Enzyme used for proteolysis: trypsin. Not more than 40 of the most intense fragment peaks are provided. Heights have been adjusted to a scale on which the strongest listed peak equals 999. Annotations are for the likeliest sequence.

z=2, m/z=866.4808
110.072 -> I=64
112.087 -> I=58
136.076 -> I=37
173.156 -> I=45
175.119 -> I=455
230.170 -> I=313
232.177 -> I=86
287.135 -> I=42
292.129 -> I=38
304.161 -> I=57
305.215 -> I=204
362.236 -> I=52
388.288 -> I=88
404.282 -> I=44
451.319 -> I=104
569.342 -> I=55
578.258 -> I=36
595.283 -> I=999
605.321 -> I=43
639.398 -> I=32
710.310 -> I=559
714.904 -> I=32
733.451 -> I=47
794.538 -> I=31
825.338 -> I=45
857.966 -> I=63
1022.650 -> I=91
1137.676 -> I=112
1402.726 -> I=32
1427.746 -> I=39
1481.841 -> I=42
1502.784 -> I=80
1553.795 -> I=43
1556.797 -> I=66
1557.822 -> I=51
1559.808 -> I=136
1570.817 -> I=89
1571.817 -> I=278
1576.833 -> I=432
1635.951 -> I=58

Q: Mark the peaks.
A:
y1 +R	175.12
y2 +E	304.16
y4 +YQ	595.28
y5 +D	710.31
y6 +D	825.34
b1 +[TMTpro]-G	362.24
b2 +K[TMTpro]	794.54
b4 +LD	1022.65
b5 +D	1137.68
b5++	569.34
b7++ +YQ	714.90
y2-NH3	287.14
y4-NH3	578.26
precursor-NH3++	857.97
int. YQ	292.13
imm(R-NH3)	112.09
imm(Y)	136.08
intact tag	305.22

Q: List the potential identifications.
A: {"[TMTpro]-GK[TMTpro]LDDYQER": "99%"}

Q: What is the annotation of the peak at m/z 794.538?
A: It is b2 at m/z 794.538: the first 2 residues (GK), charge 1+.

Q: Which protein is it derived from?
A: Caprin-1 (CAPRIN1, Q14444), residues 73 to 81.

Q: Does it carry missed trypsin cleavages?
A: The missed-cleavage count is 1, with no cut after K2.

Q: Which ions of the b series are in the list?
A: b1, b2, b4, b5 and b7.